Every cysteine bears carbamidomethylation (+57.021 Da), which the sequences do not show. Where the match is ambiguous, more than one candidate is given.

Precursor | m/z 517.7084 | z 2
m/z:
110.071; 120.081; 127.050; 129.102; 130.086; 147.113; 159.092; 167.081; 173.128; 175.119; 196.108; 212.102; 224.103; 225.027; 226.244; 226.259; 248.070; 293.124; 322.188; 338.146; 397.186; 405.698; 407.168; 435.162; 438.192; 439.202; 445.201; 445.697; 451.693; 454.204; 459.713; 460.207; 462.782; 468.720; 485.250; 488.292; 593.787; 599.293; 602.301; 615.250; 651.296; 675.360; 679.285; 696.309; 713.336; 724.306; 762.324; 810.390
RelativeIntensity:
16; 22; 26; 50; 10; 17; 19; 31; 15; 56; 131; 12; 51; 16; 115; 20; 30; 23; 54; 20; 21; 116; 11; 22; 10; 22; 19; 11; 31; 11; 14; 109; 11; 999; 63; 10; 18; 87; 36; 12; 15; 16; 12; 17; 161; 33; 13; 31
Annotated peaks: y1 +R 175.119 | y2 +F 322.188 | y3 +Y 485.250 | y4 +N 599.293 | y5 +N 713.336 | y6 +P 810.390 | y6²⁺ 405.698 | b2 +GS[+79.9663] 225.027 | y5-NH3 696.309 | y6-NH3²⁺ 397.186 | b2-H3PO4 127.050 | b3-H3PO4 224.103 | b4-H3PO4 338.146 | b6-H3PO4 615.250 | b7-H3PO4 762.324 | p-H3PO4²⁺ 468.720 | int(PN) 212.102 | imm F 120.081
Top candidate: GS[+79.9663]PNNYFR, confident, 99%
Elemental formula: C42H60N13O16P
Theoretical neutral mass: 1033.4019 Da
Intensity explained: 67%
Backbone bonds with an ion: 6 of 7
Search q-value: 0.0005
Measured neutral mass: 1033.402 Da

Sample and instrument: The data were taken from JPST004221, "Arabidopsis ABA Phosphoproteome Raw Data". Species: Arabidopsis thaliana. The peptides come from proteins digested with trypsin. The peptide ions were fragmented by HCD; the mass spectrometer was Q Exactive.